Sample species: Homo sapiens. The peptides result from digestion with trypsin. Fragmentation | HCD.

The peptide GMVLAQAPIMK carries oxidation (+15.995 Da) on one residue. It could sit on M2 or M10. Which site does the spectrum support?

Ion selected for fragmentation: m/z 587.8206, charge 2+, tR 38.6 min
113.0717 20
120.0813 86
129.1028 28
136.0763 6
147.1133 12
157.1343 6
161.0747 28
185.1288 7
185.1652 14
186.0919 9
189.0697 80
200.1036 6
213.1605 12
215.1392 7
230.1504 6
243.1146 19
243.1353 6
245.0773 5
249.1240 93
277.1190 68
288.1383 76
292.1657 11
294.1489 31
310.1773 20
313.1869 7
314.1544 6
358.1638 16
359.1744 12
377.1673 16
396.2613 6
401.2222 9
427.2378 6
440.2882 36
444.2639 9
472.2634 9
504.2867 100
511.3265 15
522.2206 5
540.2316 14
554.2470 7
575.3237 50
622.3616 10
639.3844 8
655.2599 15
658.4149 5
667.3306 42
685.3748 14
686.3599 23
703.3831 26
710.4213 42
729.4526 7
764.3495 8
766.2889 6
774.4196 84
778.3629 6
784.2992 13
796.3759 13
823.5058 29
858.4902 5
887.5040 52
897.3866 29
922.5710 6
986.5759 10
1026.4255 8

The residue carrying it is M10: GMVLAQAPIM[+15.9949]K. Agreement with b2 at 189.0697, y4 at 504.2867 and y7 at 774.4196 is found for M10 but not for M2.

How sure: 0.99
Peak assignments:
m/z 147.1133: y1
m/z 294.1489: y2
m/z 504.2867: y4
m/z 575.3237: y5
m/z 703.3831: y6
m/z 774.4196: y7
m/z 887.5040: y8
m/z 986.5759: y9
m/z 189.0697: b2
m/z 288.1383: b3
m/z 401.2222: b4
m/z 472.2634: b5
m/z 129.1028: y1-H2O
m/z 230.1504: y2-CH4SO
m/z 277.1190: y2-NH3
m/z 440.2882: y4-CH4SO
m/z 511.3265: y5-CH4SO
m/z 639.3844: y6-CH4SO
m/z 686.3599: y6-NH3
m/z 710.4213: y7-CH4SO
m/z 823.5058: y8-CH4SO
m/z 922.5710: y9-CH4SO
m/z 161.0747: a2
m/z 444.2639: a5
m/z 157.1343: LA-CO internal
m/z 185.1288: LA internal
m/z 185.1652: VL-CO internal
m/z 200.1036: AQ internal
m/z 213.1605: VL internal
m/z 313.1869: LAQ internal